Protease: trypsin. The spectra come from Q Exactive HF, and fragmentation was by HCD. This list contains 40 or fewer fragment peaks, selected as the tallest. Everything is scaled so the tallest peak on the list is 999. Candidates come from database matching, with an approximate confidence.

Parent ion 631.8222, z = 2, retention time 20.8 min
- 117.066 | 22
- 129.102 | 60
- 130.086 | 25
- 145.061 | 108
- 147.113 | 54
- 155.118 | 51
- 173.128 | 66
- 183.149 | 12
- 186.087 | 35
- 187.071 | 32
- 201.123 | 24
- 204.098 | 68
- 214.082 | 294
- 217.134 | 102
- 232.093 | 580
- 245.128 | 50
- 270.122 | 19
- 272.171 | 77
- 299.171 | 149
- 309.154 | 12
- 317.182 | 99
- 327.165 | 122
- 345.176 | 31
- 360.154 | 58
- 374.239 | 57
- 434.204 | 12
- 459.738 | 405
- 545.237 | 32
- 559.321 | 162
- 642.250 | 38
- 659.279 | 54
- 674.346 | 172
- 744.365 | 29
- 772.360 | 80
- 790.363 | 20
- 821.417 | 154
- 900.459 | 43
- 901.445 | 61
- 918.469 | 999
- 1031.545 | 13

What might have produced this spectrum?
SGSLPFDGQNLK 0.99

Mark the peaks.
  147.113 y1
  374.239 y3
  559.321 y5
  674.346 y6
  821.417 y7
  918.469 y8
  459.738 y8++
  1031.545 y9
  145.061 b2
  232.093 b3
  345.176 b4
  129.102 y1-H2O
  130.086 y1-NH3
  900.459 y8-H2O
  901.445 y8-NH3
  214.082 b3-H2O
  327.165 b4-H2O
  117.066 a2
  204.098 a3
  317.182 a4
  173.128 int(SL-CO)
  186.087 int(GQ)
  201.123 int(SL)
  217.134 int(PF-CO)
  245.128 int(PF)
  360.154 int(PFD)
  545.237 int(PFDGQ)
  659.279 int(PFDGQN)